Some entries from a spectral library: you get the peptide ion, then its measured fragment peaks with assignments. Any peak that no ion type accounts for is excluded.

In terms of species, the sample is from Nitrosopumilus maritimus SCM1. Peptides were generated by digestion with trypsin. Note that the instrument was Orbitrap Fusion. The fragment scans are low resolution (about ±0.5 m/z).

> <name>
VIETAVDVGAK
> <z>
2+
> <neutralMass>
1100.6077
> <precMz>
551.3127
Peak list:
- 129.12/11 "y1-H2O"
- 147.08/8 "y1"
- 185.16/100 "a2"
- 213.14/49 "b2"
- 275.18/18 "y3"
- 314.18/7 "a3"
- 374.22/22 "y4"
- 489.22/18 "y5"
- 542.54/12 "p-H2O 2+"
- 588.45/14 "y6"
- 659.40/26 "y7"
- 660.46/8 "y7 M+1"
- 760.52/38 "y8"
- 761.48/17 "y8 M+1"
- 871.49/19 "y9-H2O"
- 889.46/80 "y9"
- 1002.60/15 "y10"
ID confidence: firm, 99%

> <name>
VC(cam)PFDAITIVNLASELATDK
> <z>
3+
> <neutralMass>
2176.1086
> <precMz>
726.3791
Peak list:
- 232.06/34 "a2"
- 260.13/89 "b2"
- 262.12/36 "y2"
- 363.18/31 "y3"
- 434.23/35 "y4"
- 547.37/21 "y5"
- 676.37/23 "y6"
- 690.30/30 "b6"
- 691.30/16 "b6 M+1"
- 763.42/100 "y7"
- 764.45/32 "y7 M+1"
- 803.39/25 "b7"
- 834.38/93 "y8"
- 886.43/82 "b8-H2O"
- 887.39/28 "b8-H2O M+1"
- 904.45/30 "b8"
- 905.38/19 "b8 M+1"
- 947.58/51 "y9"
- 948.57/26 "y9 M+1"
- 949.58/28 "b18-H2O 2+"
- 999.56/23 "b9-H2O"
- 1017.54/25 "b9"
- 1044.58/21 "y10-NH3"
- 1061.57/92 "y10"
- 1062.56/49 "y10 M+1"
- 1160.61/65 "y11"
- 1161.67/51 "y11 M+1"
- 1273.77/18 "y12"
ID confidence: firm, 99%

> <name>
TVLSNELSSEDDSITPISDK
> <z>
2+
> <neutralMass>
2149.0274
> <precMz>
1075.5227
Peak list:
- 173.15/17 "a2"
- 201.18/26 "b2"
- 244.14/6 "y2-H2O"
- 245.20/7 "y2-NH3"
- 262.13/6 "y2"
- 314.25/13 "b3"
- 331.20/13 "y3-H2O"
- 349.20/25 "y3"
- 444.29/14 "y4-H2O"
- 559.37/100 "y5"
- 560.36/14 "y5 M+1"
- 626.36/15 "b6-H2O"
- 644.40/13 "b6"
- 660.40/44 "y6"
- 661.41/12 "y6 M+1"
- 739.48/6 "b7-H2O"
- 740.39/7 "b7-NH3"
- 757.51/7 "b7"
- 860.52/12 "y8"
- 975.57/12 "y9"
- 1090.58/16 "y10"
- 1219.68/15 "y11"
- 1306.71/35 "y12"
- 1307.67/13 "y12 M+1"
- 1393.69/69 "y13"
- 1394.71/30 "y13 M+1"
- 1488.75/5 "y14-H2O"
- 1506.73/27 "y14"
- 1507.77/13 "y14 M+1"
- 1635.87/9 "y15"
- 1836.94/7 "y17"
ID confidence: firm, 99%